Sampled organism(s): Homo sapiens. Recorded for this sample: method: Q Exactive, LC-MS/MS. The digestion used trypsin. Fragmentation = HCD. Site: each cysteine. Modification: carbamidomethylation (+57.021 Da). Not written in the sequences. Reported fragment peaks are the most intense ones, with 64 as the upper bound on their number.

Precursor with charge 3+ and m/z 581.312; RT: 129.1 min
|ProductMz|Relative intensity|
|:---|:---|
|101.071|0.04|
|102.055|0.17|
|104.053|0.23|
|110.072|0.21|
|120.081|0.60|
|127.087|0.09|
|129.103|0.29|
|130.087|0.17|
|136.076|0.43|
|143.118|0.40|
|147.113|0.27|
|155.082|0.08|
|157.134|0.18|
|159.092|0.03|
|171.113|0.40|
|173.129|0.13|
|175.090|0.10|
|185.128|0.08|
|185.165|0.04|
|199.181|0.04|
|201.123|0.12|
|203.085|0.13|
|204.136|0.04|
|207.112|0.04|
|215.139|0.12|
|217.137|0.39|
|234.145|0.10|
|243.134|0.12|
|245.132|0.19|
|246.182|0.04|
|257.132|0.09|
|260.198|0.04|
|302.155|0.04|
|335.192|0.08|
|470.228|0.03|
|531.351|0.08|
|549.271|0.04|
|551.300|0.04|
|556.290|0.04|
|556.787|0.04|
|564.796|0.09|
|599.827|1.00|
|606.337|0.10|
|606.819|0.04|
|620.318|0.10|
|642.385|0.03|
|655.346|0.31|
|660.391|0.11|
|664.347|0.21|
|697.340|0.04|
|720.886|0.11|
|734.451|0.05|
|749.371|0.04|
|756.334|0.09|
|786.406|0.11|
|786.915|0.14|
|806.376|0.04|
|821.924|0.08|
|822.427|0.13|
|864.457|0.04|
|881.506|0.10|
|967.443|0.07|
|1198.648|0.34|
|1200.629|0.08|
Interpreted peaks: 102.055 (immonium E); 104.053 (immonium M); 120.081 (immonium F); 127.087 (internal PG-CO); 129.103 (y1-H2O); 130.087 (y1-NH3); 136.076 (immonium Y); 143.118 (a2); 147.113 (y1); 155.082 (internal PG); 159.092 (y3-H2O^2); 171.113 (b2); 173.129 (internal VT-CO); 175.090 (internal AM-CO); 201.123 (internal VT); 203.085 (internal AM); 215.139 (internal IE-CO); 217.137 (internal MI-CO); 234.145 (y2); 243.134 (internal IE); 245.132 (internal MI); 302.155 (b3); 335.192 (y3); 551.300 (y10^2); 599.827 (y11^2); 606.337 (y6); 655.346 (y12-H2O^2); 664.347 (y12^2); 720.886 (y13^2); 734.451 (y7); 786.406 (y14^2); 821.924 (y15^2); 822.427 (y15^2+i); 881.506 (y8); 1198.648 (y11)
Putative IDs:
- VAMIEPGYFKTAVTSK	near certain
Monoisotopic mass: 1740.9120 Da
Cleavages seen: 12 of 15
Stretches of unproven order: G7-Y8, T11-V13